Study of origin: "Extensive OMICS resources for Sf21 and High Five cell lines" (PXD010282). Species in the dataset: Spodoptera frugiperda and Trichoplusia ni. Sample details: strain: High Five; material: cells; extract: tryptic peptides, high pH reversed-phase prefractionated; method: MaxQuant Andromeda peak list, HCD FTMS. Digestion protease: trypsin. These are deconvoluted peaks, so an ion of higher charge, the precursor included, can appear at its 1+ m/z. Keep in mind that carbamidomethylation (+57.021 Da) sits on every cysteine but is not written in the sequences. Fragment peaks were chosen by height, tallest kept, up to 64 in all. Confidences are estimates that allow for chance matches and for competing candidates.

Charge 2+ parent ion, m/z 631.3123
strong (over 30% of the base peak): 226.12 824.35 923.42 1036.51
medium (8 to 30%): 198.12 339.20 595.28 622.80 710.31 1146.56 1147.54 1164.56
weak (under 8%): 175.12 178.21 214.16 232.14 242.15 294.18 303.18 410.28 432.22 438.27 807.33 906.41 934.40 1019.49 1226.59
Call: PQIVNDYEAGR
Confidence: 0.99
Mods: none
Formula: C54H84N16O19
Calculated mass: 1260.6099 Da
Matched intensity: 98%
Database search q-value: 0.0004
Precursor neutral mass: 1260.610 Da
Stretches of unproven order: none
Identified fragments: y1 175.12, y2 232.14, y3 303.18, y4 432.22, y5 595.28, y6 710.31, y7 824.35, y8 923.42, y9 1036.51, y10 1164.56, b2 226.12, b3 339.20, b4 438.27, y7-NH3 807.33, y9-NH3 1019.49, y10-H2O 1146.56, y10-NH3 1147.54, a2 198.12, a4 410.28, parent-NH3²⁺ 622.80, internal-QI-CO 214.16, internal-QI 242.15